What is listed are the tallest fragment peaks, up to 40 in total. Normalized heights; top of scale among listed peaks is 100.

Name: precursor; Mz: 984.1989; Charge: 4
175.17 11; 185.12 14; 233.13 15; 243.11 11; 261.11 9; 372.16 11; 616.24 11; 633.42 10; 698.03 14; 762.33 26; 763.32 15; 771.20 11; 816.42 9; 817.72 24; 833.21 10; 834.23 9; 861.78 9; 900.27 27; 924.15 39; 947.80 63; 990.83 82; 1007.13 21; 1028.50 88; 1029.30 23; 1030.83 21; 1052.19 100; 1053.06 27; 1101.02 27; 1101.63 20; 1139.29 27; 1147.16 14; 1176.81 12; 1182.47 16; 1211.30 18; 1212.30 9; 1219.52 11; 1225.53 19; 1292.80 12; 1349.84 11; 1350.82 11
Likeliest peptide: EMEENFALEAANYEDTIGRLQDEIQNM[Oxidation]KEEMAR (0.50); EMEENFALEAANYQDTIGRLQDEIQNM[Oxidation]KEEMAR as its M+1 isotope (0.25); EMEENFALEAANYEDTIGRLQDEIQNMKEEM[Oxidation]AR (0.20)
Assigned peaks for the leading candidate:
175.17 11 <y1>; 185.12 14 <n/a>; 233.13 15 <a2>; 243.11 11 <b2-H2O>; 261.11 9 <b2>; 372.16 11 <b3-H2O>; 616.24 11 <b5-NH3>; 633.42 10 <b5 or y10²⁺>; 698.03 14 <y11²⁺>; 762.33 26 <b6-H2O>; 763.32 15 <n/a>; 771.20 11 <n/a>; 816.42 9 <n/a>; 817.72 24 <n/a>; 833.21 10 <b7-H2O>; 834.23 9 <n/a>; 861.78 9 <n/a>; 900.27 27 <n/a>; 924.15 39 <y23³⁺>; 947.80 63 <y24³⁺>; 990.83 82 <y25³⁺>; 1007.13 21 <n/a>; 1028.50 88 <y26³⁺>; 1029.30 23 <n/a>; 1030.83 21 <n/a>; 1052.19 100 <y27³⁺>; 1053.06 27 <n/a>; 1101.02 27 <n/a>; 1101.63 20 <n/a>; 1139.29 27 <n/a>; 1147.16 14 <y19²⁺>; 1176.81 12 <n/a>; 1182.47 16 <y30³⁺>; 1211.30 18 <n/a>; 1212.30 9 <n/a>; 1219.52 11 <n/a>; 1225.53 19 <y31³⁺>; 1292.80 12 <n/a>; 1349.84 11 <n/a>; 1350.82 11 <n/a>

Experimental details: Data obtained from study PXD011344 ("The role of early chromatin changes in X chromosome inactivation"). This one is from Mus musculus. Experimental condition: strain: TX1072 female embryonic stem cell line or derived clone; material: embryonic stem cell nuclear extract; extract: anti-FLAG immunoprecipitation, on-bead digest. The sample was digested using trypsin. Data were collected with HCD fragmentation on Orbitrap Fusion. Fragment m/z values are accurate only to about 0.5.